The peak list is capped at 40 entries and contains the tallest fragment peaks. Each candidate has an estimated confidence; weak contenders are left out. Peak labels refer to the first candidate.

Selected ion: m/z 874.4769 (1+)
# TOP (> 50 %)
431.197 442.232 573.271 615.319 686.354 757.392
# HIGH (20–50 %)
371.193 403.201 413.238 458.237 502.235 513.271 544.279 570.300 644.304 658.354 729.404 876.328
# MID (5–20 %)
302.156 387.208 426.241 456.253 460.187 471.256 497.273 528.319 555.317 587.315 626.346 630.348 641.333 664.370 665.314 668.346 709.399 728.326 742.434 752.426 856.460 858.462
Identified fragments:
630.348  y7
302.156  b3 +MIG
431.197  b4 +E
544.279  b5 +I
615.319  b6 +A
686.354  b7 +A
757.392  b8 +A
555.317  y6-H2O
668.346  b7-H2O
403.201  a4
587.315  a6
658.354  a7
729.404  a8
856.460  precursor-H2O
371.193  internal GEIA
413.238  internal IGEI
First choice: MIGEIAAAV (confidence 0.99)
PTMs: none
Molecular formula: C38H67N9O12S
Theoretical neutral mass: 873.4630 Da
Error: +7.6 ppm
Backbone bonds with an ion: 7 of 8
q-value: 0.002
Source protein: Protein BTG1 (BTG1, P62324)
Protein's organism: Homo sapiens
Neutral mass: 873.470 Da
Order not shown by the fragments: M1-I2

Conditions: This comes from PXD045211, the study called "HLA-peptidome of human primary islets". In terms of species, the sample is from Homo sapiens. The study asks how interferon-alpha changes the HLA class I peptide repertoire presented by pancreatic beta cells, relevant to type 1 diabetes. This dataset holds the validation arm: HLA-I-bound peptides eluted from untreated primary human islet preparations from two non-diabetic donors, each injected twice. Sample details: material: pancreatic islets; clinical group: non-diabetic donor; treatment: none (untreated); extract: HLA class I-bound peptides (W6/32 immunoprecipitation). The experiment did not involve protease digestion of the sample. Acquisition instrument: timsTOF SCP.